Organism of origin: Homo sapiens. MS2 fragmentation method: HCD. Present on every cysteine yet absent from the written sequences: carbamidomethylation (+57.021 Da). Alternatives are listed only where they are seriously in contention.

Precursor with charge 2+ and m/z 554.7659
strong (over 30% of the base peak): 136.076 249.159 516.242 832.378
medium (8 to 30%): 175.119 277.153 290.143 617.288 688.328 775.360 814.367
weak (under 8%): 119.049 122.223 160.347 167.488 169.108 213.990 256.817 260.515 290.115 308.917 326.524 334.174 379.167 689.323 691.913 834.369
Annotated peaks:
m/z 136.076: Imm-Y
m/z 175.119: y1
m/z 249.159: a2
m/z 277.153: b2
m/z 290.143: y2
m/z 334.174: b3
m/z 516.242: y4
m/z 617.288: y5
m/z 688.328: y6
m/z 775.360: y7
m/z 814.367: y8-H2O
m/z 832.378: y8
Ranked matches: {"LYGSATPEDR": "99%"}
PTMs: none
Theoretical neutral mass: 1107.5197 Da
Precursor mass error: -2.2 ppm
Share of listed intensity explained: 90%
Organism: Homo sapiens
Neutral mass: 1107.517 Da